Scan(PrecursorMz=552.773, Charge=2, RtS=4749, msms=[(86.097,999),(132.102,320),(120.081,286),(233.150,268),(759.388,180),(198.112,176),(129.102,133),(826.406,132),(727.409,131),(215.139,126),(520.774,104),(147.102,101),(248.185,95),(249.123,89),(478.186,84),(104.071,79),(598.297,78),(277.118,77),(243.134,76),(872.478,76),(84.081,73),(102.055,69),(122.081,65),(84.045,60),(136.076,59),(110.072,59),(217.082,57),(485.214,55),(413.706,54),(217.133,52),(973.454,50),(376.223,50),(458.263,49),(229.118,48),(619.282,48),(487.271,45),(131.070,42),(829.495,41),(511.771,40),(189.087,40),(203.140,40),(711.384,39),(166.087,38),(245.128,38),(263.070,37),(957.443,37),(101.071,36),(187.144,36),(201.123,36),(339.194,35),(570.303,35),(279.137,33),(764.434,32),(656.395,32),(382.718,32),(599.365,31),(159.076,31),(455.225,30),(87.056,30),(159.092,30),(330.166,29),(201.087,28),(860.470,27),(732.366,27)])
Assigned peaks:
86.097,Imm-L/I
132.102,y(1)+
120.081,Imm-F
826.406,b(7)+
215.139,y(2)-CH4SO+
520.774,precursor-CH4SO++
249.123,a(2)+
598.297,b(5)+
277.118,b(2)+
102.055,Imm-E
84.045,Imm-E-H2O
110.072,Imm-H
485.214,b(4)+
413.706,b(7)++
973.454,b(8)+
229.118,internal-ID
711.384,b(6)+
263.070,internal-DM(ox)
201.123,internal-ID-CO
570.303,a(5)+
279.137,y(2)+
764.434,y(7)-CH4SO+
330.166,y(3)-CH4SO+
201.087,internal-EA
Suggested sequence: FEAHIIDM(ox)L
Assignment confidence: 99%
Modifications: oxidation on M8; Theoretical neutral mass: 1103.5321 Da; Matched intensity: 53%; Bonds covered: 6 of 8; From protein: CMP-N-acetylneuraminate-beta-galactosamide-alpha-2,3-sialyltransferase 2 (ST3GAL2, Q16842); Position in protein: 330-338; Species: Homo sapiens; Order not fixed by the main ion series: F1-E2, A3-H4

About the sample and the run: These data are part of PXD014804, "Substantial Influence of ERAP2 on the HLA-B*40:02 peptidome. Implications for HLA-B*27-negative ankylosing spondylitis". The biological source of the sample is Homo sapiens. Conditions of this sample: strain: HMy2.C1R transfected with HLA-B*40:02; material: B lymphoblastoid cells; extract: HLA class I-bound peptides (W6/32 immunoaffinity, acid elution). Proteolytic digestion was not part of the sample preparation. Mass spectrometer Q Exactive, fragmentation HCD.